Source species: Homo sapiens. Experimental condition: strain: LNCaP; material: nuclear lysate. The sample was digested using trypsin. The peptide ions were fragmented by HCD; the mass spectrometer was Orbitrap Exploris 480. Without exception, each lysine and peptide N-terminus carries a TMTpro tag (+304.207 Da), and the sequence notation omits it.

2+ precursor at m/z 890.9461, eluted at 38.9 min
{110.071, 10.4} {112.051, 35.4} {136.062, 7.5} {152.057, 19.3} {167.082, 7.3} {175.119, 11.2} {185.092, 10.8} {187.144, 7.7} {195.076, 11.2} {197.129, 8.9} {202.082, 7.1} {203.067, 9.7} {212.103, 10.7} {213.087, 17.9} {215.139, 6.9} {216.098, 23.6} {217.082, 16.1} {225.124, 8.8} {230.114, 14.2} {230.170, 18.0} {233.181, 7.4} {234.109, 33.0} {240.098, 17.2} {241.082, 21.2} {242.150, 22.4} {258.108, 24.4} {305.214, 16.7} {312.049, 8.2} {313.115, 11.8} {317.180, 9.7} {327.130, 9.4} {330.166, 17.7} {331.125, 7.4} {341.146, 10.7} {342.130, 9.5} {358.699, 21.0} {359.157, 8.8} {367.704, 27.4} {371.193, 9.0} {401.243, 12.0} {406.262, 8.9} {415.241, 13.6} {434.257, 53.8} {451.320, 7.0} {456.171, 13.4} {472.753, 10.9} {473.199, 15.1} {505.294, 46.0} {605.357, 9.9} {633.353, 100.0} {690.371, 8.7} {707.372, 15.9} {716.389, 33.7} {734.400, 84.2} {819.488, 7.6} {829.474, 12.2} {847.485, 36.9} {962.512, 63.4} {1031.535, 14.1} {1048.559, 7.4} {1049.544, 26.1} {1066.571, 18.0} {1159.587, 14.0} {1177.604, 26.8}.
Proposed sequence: EAQTLDSQIQETN [99%]
Calculated mass: 1779.8811 Da
Intensity explained: 68%
Cleavages seen: 9 of 12
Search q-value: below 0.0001
Source protein: Isoform 5 of Microtubule-associated protein 4 (MAP4, P27816-5)
Residues whose order the peaks leave open: I9-E11, T12-N13
Assigned peaks: 187.144 internal TL-CO | 197.129 internal TL-H2O | 203.067 internal DS | 212.103 internal QT-H2O | 215.139 internal TL | 216.098 y2-H2O | 217.082 y2-NH3 | 230.114 internal QT | 234.109 y2 | 240.098 internal QE-H2O | 242.150 internal QI | 258.108 internal QE | 305.214 intact tag | 313.115 internal DSQ-H2O | 330.166 internal TLD | 331.125 internal DSQ | 341.146 internal QET-H2O | 359.157 internal QET | 371.193 internal IQE | 406.262 a1 | 434.257 b1 | 473.199 y4-H2O | 505.294 b2 | 605.357 a3 | 633.353 b3 | 716.389 b4-H2O | 734.400 b4 | 819.488 a5 | 829.474 b5-H2O | 847.485 b5 | 962.512 b6 | 1031.535 b7-H2O | 1049.544 b7 | 1159.587 b8-H2O | 1177.604 b8